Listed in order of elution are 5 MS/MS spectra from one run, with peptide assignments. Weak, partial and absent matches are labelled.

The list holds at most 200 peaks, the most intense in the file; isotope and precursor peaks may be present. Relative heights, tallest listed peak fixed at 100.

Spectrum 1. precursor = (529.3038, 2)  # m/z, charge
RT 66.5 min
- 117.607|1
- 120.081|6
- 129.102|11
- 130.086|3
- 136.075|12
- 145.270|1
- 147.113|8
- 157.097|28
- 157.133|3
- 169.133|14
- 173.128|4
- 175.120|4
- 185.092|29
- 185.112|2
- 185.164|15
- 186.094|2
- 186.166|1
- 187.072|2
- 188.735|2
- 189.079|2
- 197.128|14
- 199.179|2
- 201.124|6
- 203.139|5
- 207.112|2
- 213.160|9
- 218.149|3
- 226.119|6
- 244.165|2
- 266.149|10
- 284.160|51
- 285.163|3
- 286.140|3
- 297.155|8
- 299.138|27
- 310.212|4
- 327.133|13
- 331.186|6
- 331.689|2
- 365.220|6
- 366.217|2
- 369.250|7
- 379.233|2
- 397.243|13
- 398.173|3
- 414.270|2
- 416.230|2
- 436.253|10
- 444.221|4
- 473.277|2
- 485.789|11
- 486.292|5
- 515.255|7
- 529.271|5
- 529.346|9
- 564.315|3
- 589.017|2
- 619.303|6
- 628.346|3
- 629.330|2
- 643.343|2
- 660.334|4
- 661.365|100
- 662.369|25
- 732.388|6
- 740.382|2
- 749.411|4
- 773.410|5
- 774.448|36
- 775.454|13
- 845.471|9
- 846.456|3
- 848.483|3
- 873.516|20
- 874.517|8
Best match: SPVLPQAFAK
P(correct): 99%
Annotation:
mz,ion
120.081,imm. F
129.102,y1-18
130.086,y1-17
147.113,y1
157.097,a2
169.133,internal-PV-28
185.092,b2
185.164,internal-VL-28
186.094,b2 isotope
186.166,internal-VL-28 isotope
197.128,internal-PV
201.124,y2-17
213.160,internal-VL
218.149,y2
226.119,internal-PQ
266.149,b3-18
284.160,b3
285.163,b3 isotope
297.155,internal-PQA
310.212,internal-PVL
331.186,y6^2
331.689,y6^2 isotope
365.220,y3
369.250,a4
379.233,b4-18
397.243,b4
436.253,y4
444.221,internal-PQAF
485.789,y9^2
486.292,y9^2 isotope
564.315,y5
661.365,y6
662.369,y6 isotope
774.448,y7
775.454,y7 isotope
873.516,y8
874.517,y8 isotope

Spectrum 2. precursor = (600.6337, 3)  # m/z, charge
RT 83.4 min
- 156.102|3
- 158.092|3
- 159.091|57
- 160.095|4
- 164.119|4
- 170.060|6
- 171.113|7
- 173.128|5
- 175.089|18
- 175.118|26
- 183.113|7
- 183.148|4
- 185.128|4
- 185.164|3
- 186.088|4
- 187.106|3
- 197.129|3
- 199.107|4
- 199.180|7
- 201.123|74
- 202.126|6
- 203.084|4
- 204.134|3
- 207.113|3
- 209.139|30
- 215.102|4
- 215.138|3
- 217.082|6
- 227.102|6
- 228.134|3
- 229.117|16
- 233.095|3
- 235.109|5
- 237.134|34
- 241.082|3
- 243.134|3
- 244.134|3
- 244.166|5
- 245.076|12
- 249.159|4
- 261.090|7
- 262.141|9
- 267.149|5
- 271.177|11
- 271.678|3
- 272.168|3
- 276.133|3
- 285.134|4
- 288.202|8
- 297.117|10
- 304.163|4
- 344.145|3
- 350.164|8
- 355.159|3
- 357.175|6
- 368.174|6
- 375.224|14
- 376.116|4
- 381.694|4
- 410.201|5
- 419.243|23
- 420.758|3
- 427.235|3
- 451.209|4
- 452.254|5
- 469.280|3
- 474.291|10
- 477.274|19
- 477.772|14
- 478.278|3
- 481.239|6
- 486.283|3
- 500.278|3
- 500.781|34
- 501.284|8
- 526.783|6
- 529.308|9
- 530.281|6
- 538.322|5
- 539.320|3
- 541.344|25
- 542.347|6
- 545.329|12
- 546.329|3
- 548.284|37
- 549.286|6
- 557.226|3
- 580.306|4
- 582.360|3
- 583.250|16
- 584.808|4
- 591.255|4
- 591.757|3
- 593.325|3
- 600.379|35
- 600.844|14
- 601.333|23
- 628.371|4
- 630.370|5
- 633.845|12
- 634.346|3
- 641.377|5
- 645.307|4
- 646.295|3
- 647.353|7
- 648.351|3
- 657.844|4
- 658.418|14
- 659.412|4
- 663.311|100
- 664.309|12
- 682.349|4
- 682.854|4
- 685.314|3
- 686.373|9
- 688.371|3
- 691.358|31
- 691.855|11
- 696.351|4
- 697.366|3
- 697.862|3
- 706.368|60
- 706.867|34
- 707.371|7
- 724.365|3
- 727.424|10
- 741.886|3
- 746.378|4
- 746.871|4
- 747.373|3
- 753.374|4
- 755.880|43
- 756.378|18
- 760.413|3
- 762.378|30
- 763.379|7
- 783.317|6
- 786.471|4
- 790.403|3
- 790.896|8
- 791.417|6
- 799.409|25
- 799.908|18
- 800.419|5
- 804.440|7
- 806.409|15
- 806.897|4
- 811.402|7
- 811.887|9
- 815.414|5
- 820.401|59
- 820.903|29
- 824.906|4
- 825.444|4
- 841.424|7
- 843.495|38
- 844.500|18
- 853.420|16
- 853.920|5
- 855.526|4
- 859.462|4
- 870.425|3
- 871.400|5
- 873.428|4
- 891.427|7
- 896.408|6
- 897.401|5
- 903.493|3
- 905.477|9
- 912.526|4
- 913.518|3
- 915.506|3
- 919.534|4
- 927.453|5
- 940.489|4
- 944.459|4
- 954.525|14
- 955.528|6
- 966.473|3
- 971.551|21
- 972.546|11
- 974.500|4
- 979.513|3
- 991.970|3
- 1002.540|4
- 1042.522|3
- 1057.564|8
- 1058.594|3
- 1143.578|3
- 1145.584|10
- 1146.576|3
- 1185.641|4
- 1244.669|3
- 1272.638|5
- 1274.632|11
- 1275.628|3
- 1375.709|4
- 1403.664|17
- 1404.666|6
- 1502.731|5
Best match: AMWPEQSDKWPVAVR
P(correct): 99%
Annotation:
mz,ion
158.092,y1-17
159.091,imm. W
160.095,imm. W isotope
175.089,a2
175.118,y1
203.084,b2
271.177,y5^2
271.678,y5^2 isotope
541.344,y5
542.347,y5 isotope
584.808,y10-17^2
593.325,y10^2
657.844,y11^2
697.366,y12-18^2
697.862,y12-18^2 isotope
706.368,y12^2
706.867,y12^2 isotope
707.371,y12^2 2nd isotope
727.424,y6
790.403,y13-18^2
790.896,y13-17^2
799.409,y13^2
799.908,y13^2 isotope
855.526,y7
1057.564,y9
1185.641,y10

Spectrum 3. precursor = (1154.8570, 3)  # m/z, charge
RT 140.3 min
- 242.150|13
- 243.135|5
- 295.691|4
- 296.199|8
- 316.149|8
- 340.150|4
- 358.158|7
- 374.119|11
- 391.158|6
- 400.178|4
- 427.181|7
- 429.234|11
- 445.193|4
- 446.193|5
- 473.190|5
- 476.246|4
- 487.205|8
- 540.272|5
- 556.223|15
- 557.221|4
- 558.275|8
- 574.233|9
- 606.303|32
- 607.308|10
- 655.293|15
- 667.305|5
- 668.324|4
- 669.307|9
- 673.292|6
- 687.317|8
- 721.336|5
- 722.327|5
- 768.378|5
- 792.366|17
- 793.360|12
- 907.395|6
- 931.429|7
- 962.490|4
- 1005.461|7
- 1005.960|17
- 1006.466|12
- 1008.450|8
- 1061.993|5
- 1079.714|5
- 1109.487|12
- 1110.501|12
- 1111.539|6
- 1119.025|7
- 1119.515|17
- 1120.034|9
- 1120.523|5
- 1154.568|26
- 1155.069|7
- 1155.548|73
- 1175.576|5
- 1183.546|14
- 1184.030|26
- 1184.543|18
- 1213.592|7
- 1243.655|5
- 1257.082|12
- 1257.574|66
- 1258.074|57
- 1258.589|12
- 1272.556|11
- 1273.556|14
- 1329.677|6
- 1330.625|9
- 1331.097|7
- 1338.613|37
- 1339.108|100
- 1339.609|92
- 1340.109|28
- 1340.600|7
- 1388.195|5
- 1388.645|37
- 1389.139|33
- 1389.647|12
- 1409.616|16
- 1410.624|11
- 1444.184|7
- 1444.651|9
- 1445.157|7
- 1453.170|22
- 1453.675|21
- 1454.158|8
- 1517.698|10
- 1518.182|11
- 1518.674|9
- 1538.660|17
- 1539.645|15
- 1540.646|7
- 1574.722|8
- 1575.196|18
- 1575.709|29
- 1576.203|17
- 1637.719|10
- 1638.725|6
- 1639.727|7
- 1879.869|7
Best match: LSIDEEVYFEN[Deamidated]LMQLVEHYTTDADGLC[Carbamidomethyl]TR
P(correct): 80%
Also possible: LSIDEEVYFENLMQ[Deamidated]LVEHYTTDADGLC[Carbamidomethyl]TR (15%)
The fragments leave the site open.
Annotation (top candidate):
mz,ion
242.150,internal-QL
296.199,b3-18
316.149,internal-SID
374.119,internal-DEE
429.234,b4
445.193,y8-18^2
473.190,internal-DEEV
487.205,internal-IDEE
540.272,b5-18
558.275,b5
606.303,y5
607.308,y5 isotope
669.307,b6-18
687.317,b6
721.336,y6
768.378,b7-18
792.366,y7
907.395,y8
931.429,b8-18
1005.461,y17^2
1008.450,y9
1061.993,y18^2
1109.487,y10
1110.501,y19-18^2
1119.515,y19^2
1184.030,y20^2
1257.574,y21^2
1258.074,y21^2 isotope
1272.556,y11
1273.556,y11 isotope
1339.108,y22^2
1339.609,y22^2 isotope
1340.109,y22^2 2nd isotope
1340.600,y22^2 3rd isotope
1388.645,y23^2
1389.139,y23^2 isotope
1389.647,y23^2 2nd isotope
1409.616,y12
1410.624,y12 isotope
1444.651,y24-17^2
1445.157,y24-17^2 isotope
1453.170,y24^2
1453.675,y24^2 isotope
1517.698,y25^2
1538.660,y13
1575.196,y26^2
1575.709,y26^2 isotope
1576.203,y26^2 2nd isotope
1637.719,y14
1638.725,y14 isotope
1639.727,y14 2nd isotope

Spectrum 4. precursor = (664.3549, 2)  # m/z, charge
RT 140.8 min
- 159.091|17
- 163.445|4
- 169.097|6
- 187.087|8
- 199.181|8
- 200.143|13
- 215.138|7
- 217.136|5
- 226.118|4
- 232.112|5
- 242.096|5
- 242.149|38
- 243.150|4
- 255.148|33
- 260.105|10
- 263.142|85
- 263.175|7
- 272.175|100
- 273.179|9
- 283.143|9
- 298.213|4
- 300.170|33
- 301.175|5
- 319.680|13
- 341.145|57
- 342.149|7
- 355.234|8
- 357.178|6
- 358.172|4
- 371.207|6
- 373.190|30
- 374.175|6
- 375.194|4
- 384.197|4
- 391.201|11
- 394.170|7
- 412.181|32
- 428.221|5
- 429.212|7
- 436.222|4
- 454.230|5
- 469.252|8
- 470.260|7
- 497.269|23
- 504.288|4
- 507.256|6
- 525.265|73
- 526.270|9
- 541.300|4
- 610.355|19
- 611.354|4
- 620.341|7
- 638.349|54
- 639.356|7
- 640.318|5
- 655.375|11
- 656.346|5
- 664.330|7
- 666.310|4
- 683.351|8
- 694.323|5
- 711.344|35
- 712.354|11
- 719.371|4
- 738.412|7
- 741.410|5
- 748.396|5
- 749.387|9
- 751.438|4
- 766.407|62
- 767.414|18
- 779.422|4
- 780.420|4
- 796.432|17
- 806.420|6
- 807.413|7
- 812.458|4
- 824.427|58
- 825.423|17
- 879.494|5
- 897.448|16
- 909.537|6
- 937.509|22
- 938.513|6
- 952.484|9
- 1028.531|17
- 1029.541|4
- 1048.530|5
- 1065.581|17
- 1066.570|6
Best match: WLPAGDALLQMI
P(correct): 99%
Annotation:
mz,ion
159.091,imm. W
226.118,internal-PAG
263.142,y2
272.175,a2
273.179,a2 isotope
298.213,internal-ALL
300.170,b2
301.175,b2 isotope
341.145,internal-PAGD
342.149,internal-PAGD isotope
355.234,internal-LLQ
357.178,internal-GDAL
373.190,y3-18
374.175,y3-17
391.201,y3
412.181,internal-PAGDA
504.288,y4
525.265,internal-PAGDAL
526.270,internal-PAGDAL isotope
640.318,b6
683.351,a7
711.344,b7
712.354,b7 isotope
796.432,a8
806.420,b8-18
824.427,b8
825.423,b8 isotope
937.509,b9
938.513,b9 isotope
1028.531,y10
1029.541,y10 isotope
1048.530,b10-17
1065.581,b10

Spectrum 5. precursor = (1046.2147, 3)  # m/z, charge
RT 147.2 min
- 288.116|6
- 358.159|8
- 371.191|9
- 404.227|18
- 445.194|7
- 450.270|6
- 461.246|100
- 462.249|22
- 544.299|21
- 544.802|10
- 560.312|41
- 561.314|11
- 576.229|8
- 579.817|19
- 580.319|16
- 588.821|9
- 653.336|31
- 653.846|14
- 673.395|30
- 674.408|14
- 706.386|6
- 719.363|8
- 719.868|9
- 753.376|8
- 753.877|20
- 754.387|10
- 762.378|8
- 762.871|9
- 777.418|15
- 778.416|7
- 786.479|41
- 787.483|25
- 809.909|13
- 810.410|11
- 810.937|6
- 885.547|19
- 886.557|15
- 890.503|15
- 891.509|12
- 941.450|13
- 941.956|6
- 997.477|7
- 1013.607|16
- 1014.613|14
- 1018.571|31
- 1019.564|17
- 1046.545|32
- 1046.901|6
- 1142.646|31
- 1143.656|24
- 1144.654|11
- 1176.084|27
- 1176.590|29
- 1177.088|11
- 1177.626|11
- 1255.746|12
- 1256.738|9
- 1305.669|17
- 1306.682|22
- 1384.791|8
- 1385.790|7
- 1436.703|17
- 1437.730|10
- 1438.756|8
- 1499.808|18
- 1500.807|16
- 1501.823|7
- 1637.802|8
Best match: VPGPVQQALQSAEMSLDEIEQVILVGGATR picked at isotope +1
P(correct): 90%
Annotation:
mz,ion
288.116,internal-SAE
358.159,internal-LDE
371.191,internal-IEQ
404.227,y4
445.194,internal-SLDE
450.270,b5
461.246,y5
462.249,y5 isotope
560.312,y6
561.314,y6 isotope
673.395,y7
706.386,b7
777.418,b8
778.416,b8 isotope
786.479,y8
787.483,y8 isotope
885.547,y9
886.557,y9 isotope
890.503,b9
891.509,b9 isotope
1013.607,y10
1014.613,y10 isotope
1018.571,b10
1142.646,y11
1143.656,y11 isotope
1144.654,y11 2nd isotope
1255.746,y12
1305.669,b13
1306.682,b13 isotope
1384.791,y13
1385.790,y13 isotope
1436.703,b14
1499.808,y14
1500.807,y14 isotope
1501.823,y14 2nd isotope

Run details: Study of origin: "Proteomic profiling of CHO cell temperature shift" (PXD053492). Source organism: Cricetulus griseus. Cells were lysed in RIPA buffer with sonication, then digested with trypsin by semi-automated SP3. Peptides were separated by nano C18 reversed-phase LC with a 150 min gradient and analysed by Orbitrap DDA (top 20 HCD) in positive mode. Conditions of this sample: strain: CHO-K1 (monoclonal antibody producing); material: cells; medium: SFM-II; treatment: temperature shift to 31 °C. Digestion enzyme: trypsin. Setup: Orbitrap Eclipse, HCD.